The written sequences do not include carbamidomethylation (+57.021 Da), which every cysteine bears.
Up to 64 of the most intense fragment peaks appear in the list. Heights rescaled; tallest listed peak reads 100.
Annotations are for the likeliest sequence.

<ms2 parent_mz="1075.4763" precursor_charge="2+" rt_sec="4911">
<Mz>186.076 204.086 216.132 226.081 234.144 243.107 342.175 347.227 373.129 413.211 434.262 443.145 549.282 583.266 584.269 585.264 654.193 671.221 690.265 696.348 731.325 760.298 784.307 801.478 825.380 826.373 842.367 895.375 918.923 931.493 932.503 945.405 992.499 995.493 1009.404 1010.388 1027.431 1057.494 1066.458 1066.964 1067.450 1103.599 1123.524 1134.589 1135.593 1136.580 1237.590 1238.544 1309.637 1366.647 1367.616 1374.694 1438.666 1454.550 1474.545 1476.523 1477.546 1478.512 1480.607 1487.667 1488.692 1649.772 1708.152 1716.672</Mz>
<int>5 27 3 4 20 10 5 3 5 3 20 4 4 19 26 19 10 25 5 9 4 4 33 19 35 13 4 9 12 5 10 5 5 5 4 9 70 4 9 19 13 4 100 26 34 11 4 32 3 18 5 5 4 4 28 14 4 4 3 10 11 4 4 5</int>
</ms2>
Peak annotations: 216.132 y2-H2O, 234.144 y2, 342.175 internal NNL, 347.227 y3, 434.262 y4, 443.145 b4, 549.282 y5, 654.193 b6-NH3, 671.221 b6, 696.348 y6, 784.307 b7, 895.375 b8-NH3, 918.923 y17++, 1009.404 b9-H2O, 1010.388 b9-NH3, 1027.431 b9, 1066.458 parent-H2O++, 1066.964 parent-NH3++, 1123.524 y11, 1238.544 b12, 1366.647 y13, 1716.672 b16
Putative peptide: [-17.0265]-QSDENNLKDPGGSEFDSISK (0.99)
Formula: C89H136N24O38
Monoisotopic mass: 2148.9447 Da
Precursor mass error: -3.1 ppm
Protein match: Protein ILRUN (ILRUN, Q9H6K1)
Species: Homo sapiens
Order taken from the database: Q1-D3, K8-D9, P10-G12, S13-E14, S19-K20

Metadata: The sample analysed here came from Homo sapiens. Proteolysis was carried out with trypsin. Tandem mass spectra were obtained by HCD.